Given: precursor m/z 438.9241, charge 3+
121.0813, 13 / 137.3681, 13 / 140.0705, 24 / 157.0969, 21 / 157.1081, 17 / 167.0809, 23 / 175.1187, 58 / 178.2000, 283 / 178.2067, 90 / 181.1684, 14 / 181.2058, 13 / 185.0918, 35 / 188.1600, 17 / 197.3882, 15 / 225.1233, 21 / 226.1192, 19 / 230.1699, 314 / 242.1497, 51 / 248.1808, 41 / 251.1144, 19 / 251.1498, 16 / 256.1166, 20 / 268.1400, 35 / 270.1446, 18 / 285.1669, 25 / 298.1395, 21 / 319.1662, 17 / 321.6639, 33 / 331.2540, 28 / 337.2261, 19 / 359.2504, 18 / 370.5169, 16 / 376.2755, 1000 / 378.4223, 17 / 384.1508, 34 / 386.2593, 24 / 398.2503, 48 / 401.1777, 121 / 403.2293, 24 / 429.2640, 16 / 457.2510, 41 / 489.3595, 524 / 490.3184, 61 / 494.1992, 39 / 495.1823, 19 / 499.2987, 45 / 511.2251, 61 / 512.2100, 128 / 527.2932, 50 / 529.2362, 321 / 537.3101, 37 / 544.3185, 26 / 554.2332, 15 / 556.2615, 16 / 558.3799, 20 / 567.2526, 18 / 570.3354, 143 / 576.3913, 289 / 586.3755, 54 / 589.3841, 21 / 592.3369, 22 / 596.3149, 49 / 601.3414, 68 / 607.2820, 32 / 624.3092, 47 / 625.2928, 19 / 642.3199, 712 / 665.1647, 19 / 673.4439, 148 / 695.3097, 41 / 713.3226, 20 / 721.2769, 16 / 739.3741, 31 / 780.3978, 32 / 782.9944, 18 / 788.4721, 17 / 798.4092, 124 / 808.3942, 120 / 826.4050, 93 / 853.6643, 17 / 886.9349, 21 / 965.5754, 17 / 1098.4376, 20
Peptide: LQREDPSLK[+229.1629]
Chance of being right: 0.99
Formula: C54[13C]4H100N15[15N]O18
Precursor error: -0.1 ppm
Cleavages seen: 8 of 8
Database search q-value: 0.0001
Species: Mus musculus
Ions assigned: 376.2755 is y1, 489.3595 is y2, 576.3913 is y3, 673.4439 is y4, 337.2261 is y4++, 788.4721 is y5, 537.3101 is y7++, 601.3414 is y8++, 242.1497 is b2, 398.2503 is b3, 527.2932 is b4, 642.3199 is b5, 321.6639 is b5++, 739.3741 is b6, 826.4050 is b7, 359.2504 is y1-NH3, 558.3799 is y3-H2O, 592.3369 is y8-H2O++, 225.1233 is b2-NH3, 624.3092 is b5-H2O, 625.2928 is b5-NH3, 808.3942 is b7-H2O, 499.2987 is a4, 798.4092 is a7, 157.0969 is int(PS-CO), 167.0809 is int(PS-H2O), 185.0918 is int(PS), 285.1669 is int(QR), 401.1777 is int(RED), 529.2362 is int(QRED), 230.1699 is intact tag

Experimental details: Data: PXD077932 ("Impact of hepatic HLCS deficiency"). The sample comes from Mus musculus. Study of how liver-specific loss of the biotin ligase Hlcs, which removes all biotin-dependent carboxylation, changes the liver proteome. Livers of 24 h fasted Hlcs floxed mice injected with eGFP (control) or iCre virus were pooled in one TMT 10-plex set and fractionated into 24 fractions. Experimental condition: run type: fraction series; material: liver; genotype: Hlcs floxed; time: 24 h fasted; tmt mix: eGFP-injected control and iCre-injected Hlcs liver knockout; fraction: 8. The peptides result from digestion with trypsin. The mass spectrometer used was Orbitrap Fusion Lumos, with HCD as the fragmentation method.